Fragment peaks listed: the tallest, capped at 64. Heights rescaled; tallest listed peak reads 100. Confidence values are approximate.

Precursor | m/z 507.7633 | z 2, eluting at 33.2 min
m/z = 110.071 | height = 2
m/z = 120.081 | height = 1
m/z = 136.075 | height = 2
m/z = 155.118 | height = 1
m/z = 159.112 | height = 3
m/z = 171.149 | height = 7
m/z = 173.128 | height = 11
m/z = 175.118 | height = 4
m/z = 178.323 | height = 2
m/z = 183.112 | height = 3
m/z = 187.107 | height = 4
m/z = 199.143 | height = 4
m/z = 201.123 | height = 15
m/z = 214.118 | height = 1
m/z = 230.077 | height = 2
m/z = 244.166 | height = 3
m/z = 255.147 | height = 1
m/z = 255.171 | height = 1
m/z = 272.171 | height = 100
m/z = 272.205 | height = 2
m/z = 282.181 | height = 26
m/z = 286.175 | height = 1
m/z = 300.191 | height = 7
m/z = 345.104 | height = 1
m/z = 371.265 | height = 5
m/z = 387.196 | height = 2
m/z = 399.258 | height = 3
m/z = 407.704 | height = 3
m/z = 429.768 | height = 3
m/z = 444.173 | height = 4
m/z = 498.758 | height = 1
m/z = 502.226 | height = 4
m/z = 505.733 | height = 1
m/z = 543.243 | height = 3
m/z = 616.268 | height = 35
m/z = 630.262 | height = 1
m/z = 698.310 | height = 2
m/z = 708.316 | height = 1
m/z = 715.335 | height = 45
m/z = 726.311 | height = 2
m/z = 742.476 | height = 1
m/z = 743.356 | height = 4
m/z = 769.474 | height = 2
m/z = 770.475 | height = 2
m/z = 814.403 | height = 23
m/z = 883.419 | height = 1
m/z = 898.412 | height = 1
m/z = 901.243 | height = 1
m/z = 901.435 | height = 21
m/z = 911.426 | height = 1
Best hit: LSVVNDDPR (confidence 99%)
Modifications: none; Elemental formula: C42H71N13O16; Monoisotopic mass: 1013.5142 Da; Intensity explained: 91%; Backbone bonds with an ion: 8 of 8; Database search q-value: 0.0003; Observed mass: 1013.512 Da; Stretches of unproven order: none
Interpreted peaks: 159.11 is int(SV-28) | 171.15 is int(VV-28) | 173.13 is a2 | 175.12 is y1 | 183.11 is b2-18 | 187.11 is int(SV) | 199.14 is int(VV) | 201.12 is b2 | 214.12 is int(VN) | 230.08 is int(ND) | 255.15 is y2-17 | 272.17 is y2 | 282.18 is b3-18 | 286.18 is int(SVV) | 300.19 is b3 | 345.10 is int(NDD) | 371.27 is a4 | 387.20 is y3 | 399.26 is b4 | 407.70 is y7^2+ | 444.17 is int(VNDD) | 498.76 is parent-18^2+ | 502.23 is y4 | 616.27 is y5 | 698.31 is y6-17 | 715.34 is y6 | 743.36 is b7 | 814.40 is y7 | 883.42 is y8-18 | 901.44 is y8

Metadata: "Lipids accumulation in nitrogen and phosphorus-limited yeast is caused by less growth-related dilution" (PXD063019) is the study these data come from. The study's record names Yarrowia lipolytica and Rhodotorula toruloides. The sample: strain: IFO0880; material: cells; method: label-free data-dependent acquisition, Orbitrap Fusion Lumos. The sample was digested using trypsin. Precursor fragmentation: HCD.